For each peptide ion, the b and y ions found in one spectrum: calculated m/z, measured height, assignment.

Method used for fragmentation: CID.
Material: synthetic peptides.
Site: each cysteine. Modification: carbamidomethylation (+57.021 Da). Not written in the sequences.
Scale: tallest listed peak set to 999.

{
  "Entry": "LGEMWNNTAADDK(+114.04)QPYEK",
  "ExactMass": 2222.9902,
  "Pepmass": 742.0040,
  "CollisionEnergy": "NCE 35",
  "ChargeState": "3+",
  "x": [276.155, 300.155, 431.196, 439.219, 453.738, 511.251, 536.271, 568.765, 604.283, 617.275, 639.802, 664.330, 690.326, 731.318, 747.347, 780.841, 804.368, 844.870, 845.361, 897.408, 906.468, 946.409, 962.928, 974.928, 1017.446, 1021.495, 1027.450, 1039.450, 1055.960, 1088.483, 1136.522, 1203.510, 1207.559, 1278.596, 1318.537],
  "int": [20, 90, 70, 20, 80, 60, 370, 80, 120, 60, 60, 90, 100, 20, 40, 10, 250, 30, 40, 999, 80, 20, 270, 10, 20, 50, 190, 30, 190, 20, 60, 20, 60, 30, 20],
  "ion": ["y2", "b3", "b4", "y3", "y6(2+)", "y7(2+)", "y4", "y8(2+)", "y9(2+)", "b5", "y10(2+)", "y5", "y11(2+)", "b6", "y12(2+)", "b13(2+)", "y13(2+)", "b14(2+)", "b7", "y14(2+)", "y6", "b8", "y15(2+)", "b16(2+)", "b9", "y7", "y16(2+)", "b17(2+)", "y17(2+)", "b10", "y8", "b11", "y9", "y10", "b12"]
}

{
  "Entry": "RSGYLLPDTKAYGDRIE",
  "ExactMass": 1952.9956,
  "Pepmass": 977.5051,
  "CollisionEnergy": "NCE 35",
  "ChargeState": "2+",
  "x": [417.246, 464.225, 532.273, 577.309, 589.294, 601.830, 690.393, 711.872, 745.896, 752.357, 769.386, 787.446, 823.394, 827.428, 847.436, 855.938, 899.455, 902.473, 903.979, 951.489, 1003.521, 1052.537, 1131.616, 1167.564, 1202.653, 1264.617, 1365.716, 1377.701, 1422.738, 1490.785, 1537.765, 1710.870, 1797.902],
  "int": [250, 10, 40, 50, 20, 10, 170, 10, 20, 60, 30, 20, 70, 20, 20, 30, 70, 999, 300, 60, 20, 879, 70, 30, 30, 220, 20, 40, 20, 20, 370, 30, 50],
  "ion": ["y3", "b4", "y4", "b5", "y5", "b11(2+)", "b6", "b13(2+)", "y13(2+)", "y6", "b14(2+)", "b7", "y7", "y14(2+)", "b15(2+)", "y15(2+)", "y16(2+)", "b8", "b16(2+)", "y8", "b9", "y9", "b10", "y10", "b11", "y11", "b12", "y12", "b13", "y13", "b14", "y15", "y16"]
}

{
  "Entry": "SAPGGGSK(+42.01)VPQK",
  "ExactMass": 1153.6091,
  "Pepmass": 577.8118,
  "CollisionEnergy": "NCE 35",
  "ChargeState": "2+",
  "x": [372.224, 471.293, 498.777, 783.400, 785.452, 996.547],
  "int": [90, 10, 999, 80, 10, 10],
  "ion": ["y3", "y4", "y10(2+)", "b9", "y7", "y10"]
}

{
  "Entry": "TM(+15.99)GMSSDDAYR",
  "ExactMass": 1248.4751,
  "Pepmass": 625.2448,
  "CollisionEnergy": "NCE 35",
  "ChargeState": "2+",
  "x": [249.090, 306.112, 338.182, 363.656, 409.219, 437.152, 524.184, 574.721, 611.216, 639.273, 726.243, 813.337, 841.270, 912.307, 944.378, 1001.399, 1075.371],
  "int": [130, 110, 50, 20, 140, 130, 130, 230, 30, 90, 240, 589, 40, 10, 100, 999, 20],
  "ion": ["b2", "b3", "y2", "y6(2+)", "y3", "b4", "b5", "y10(2+)", "b6", "y5", "b7", "y7", "b8", "b9", "y8", "y9", "b10"]
}

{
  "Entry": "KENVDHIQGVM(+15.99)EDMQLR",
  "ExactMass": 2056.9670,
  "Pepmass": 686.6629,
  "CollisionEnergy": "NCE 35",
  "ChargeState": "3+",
  "x": [258.145, 274.155, 288.203, 293.645, 331.668, 362.175, 372.188, 396.189, 416.262, 418.717, 469.707, 471.256, 482.746, 511.257, 519.241, 547.302, 560.791, 586.283, 611.781, 634.309, 662.329, 668.323, 698.830, 723.342, 736.853, 756.343, 791.372, 794.366, 821.864, 836.426, 843.901, 885.893, 900.922, 938.407, 942.435, 964.485, 965.443, 1021.506, 1037.475, 1094.497, 1120.575, 1222.555],
  "int": [60, 20, 100, 10, 20, 70, 20, 30, 60, 60, 110, 60, 170, 210, 50, 350, 200, 110, 210, 200, 230, 649, 60, 210, 130, 220, 230, 100, 60, 320, 70, 50, 360, 330, 140, 70, 999, 50, 40, 260, 50, 60],
  "ion": ["b2", "y4(2+)", "y2", "b5(2+)", "y5(2+)", "b6(2+)", "b3", "y6(2+)", "y3", "b7(2+)", "y7(2+)", "b4", "b8(2+)", "b9(2+)", "y8(2+)", "y4", "b10(2+)", "b5", "y10(2+)", "b11(2+)", "y5", "y11(2+)", "b12(2+)", "b6", "y12(2+)", "b13(2+)", "y6", "y13(2+)", "b14(2+)", "b7", "y14(2+)", "b15(2+)", "y15(2+)", "y7", "b16(2+)", "b8", "y16(2+)", "b9", "y8", "y9", "b10", "y10"]
}